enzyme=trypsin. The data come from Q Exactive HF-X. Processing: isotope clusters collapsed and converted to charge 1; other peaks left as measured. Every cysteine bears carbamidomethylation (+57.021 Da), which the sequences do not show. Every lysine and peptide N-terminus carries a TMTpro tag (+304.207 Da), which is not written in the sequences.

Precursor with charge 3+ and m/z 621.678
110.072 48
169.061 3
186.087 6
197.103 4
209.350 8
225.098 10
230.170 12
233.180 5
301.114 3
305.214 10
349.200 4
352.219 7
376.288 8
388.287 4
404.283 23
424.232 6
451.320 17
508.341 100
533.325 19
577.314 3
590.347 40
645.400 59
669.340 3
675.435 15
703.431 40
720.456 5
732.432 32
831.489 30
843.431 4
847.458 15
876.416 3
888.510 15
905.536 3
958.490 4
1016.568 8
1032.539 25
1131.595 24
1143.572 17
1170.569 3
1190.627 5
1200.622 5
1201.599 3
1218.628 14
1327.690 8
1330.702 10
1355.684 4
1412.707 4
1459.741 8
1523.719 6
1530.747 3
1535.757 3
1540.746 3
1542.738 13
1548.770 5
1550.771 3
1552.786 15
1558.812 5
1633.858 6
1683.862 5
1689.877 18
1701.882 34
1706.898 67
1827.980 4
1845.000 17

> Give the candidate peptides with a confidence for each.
{"VEGLQGQDSHGK": "almost certain"}

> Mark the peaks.
imm(H) = 110.072, internal QG = 186.087, internal SH-CO = 197.103, internal SH = 225.098, internal GQD = 301.114, whole tag = 305.214, a1 = 376.288, b1 = 404.283, y5 2+ = 424.232, y1 = 451.320, y2 = 508.341, b2 = 533.325, b3 = 590.347, y3 = 645.400, b10-H2O 2+ = 669.340, a4 = 675.435, b4 = 703.431, y4 = 732.432, b5 = 831.489, y5 = 847.458, b6 = 888.510, y6-NH3 = 958.490, b7 = 1016.568, y7 = 1032.539, b8 = 1131.595, y8-NH3 = 1143.572, a9 = 1190.627, b9-H2O = 1200.622, b9-NH3 = 1201.599, b9 = 1218.628, a10 = 1327.690, y10 = 1330.702, b10 = 1355.684, b11 = 1412.707, y11 = 1459.741

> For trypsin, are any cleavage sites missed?
There are none.

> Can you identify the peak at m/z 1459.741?
m/z 1459.741 is labelled y11, which refers to the last 11 residues (EGLQGQDSHGK), charge 1+.

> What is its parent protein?
Calpain-5-like (LOC103051404, A0A9F2NHM3), residues 529 to 540.